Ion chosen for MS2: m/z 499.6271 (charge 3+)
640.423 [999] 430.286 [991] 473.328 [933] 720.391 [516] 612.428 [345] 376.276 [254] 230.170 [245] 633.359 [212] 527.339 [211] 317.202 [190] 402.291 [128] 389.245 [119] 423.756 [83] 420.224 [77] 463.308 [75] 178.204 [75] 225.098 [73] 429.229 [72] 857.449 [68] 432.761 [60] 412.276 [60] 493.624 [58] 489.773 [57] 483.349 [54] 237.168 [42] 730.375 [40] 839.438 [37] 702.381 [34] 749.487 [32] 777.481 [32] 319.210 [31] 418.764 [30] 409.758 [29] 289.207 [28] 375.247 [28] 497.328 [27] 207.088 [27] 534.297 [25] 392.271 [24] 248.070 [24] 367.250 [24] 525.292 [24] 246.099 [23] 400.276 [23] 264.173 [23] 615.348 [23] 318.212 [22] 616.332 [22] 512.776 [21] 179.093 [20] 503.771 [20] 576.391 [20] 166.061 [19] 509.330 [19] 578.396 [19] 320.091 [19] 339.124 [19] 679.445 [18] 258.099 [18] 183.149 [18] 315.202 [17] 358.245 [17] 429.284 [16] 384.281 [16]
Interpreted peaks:
376.28  y1 +K[TMT6plex]
473.33  y2 +P
237.17  y2²⁺
633.36  y3 +C[Carbamidomethyl]
720.39  y4 +S
857.45  y5 +H
429.23  y5²⁺
534.30  y7²⁺ +PI
317.20  b1 +[TMT6plex]-S
430.29  b2 +I
527.34  b3 +P
640.42  b4 +I
777.48  b5 +H
389.25  b5²⁺
432.76  b6²⁺ +S
512.78  b7²⁺ +C[Carbamidomethyl]
615.35  y3-H2O
616.33  y3-NH3
702.38  y4-H2O
839.44  y5-H2O
420.22  y5-H2O²⁺
525.29  y7-H2O²⁺
412.28  b2-H2O
509.33  b3-H2O
423.76  b6-H2O²⁺
503.77  b7-H2O²⁺
289.21  a1
402.29  a2
612.43  a4
749.49  a5
493.62  precursor-H2O³⁺
207.09  internal HS-H2O
225.10  internal HS
248.07  internal SC[Carbamidomethyl]
230.17  cleaved tag
Proposed sequence: [TMT6plex]-SIPIHSC[Carbamidomethyl]PK[TMT6plex] (very strong, 99%)
Modifications: a TMT 6/10/11-plex tag on the N-terminus, carbamidomethylation on C7 and a TMT 6/10/11-plex tag on K9
Chemical formula: C61[13C]8H115N15[15N]2O17S
Calculated monoisotopic mass: 1495.8587 Da
Organism: Mus musculus
Measured neutral mass: 1495.859 Da
Stretches of unproven order: none

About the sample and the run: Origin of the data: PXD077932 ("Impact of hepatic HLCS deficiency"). The sample is from Mus musculus. The protease here was trypsin. Fragmentation: HCD; instrument: Orbitrap Fusion Lumos.